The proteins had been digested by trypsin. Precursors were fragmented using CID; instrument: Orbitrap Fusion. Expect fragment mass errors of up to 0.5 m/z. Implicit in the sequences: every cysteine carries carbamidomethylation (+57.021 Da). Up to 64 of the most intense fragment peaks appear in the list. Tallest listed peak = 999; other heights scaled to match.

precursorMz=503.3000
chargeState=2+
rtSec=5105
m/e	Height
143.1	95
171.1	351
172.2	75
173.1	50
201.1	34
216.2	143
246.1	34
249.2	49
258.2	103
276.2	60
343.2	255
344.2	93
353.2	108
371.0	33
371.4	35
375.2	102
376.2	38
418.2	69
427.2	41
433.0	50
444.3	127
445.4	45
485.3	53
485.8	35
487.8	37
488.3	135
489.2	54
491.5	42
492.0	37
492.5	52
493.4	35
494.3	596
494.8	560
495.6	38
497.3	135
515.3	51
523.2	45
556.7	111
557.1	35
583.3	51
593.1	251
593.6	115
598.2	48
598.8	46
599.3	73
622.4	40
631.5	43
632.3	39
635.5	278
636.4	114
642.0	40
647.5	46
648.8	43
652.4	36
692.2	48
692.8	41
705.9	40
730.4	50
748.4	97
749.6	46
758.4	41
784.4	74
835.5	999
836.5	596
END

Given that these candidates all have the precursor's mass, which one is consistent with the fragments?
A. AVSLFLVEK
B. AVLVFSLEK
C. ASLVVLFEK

The peptide is AVSLFLVEK (A).

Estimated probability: 0.99
Fragment annotation: 276.2 (y2) | 375.2 (y3) | 488.3 (y4) | 635.5 (y5) | 748.4 (y6) | 835.5 (y7) | 171.1 (b2) | 258.2 (b3) | 631.5 (b6) | 353.2 (b4-H2O) | 143.1 (a2) | 494.3 (parent-H2O^2) | 489.2 (y4 isotope) | 636.4 (y5 isotope) | 749.6 (y6 isotope) | 836.5 (y7 isotope)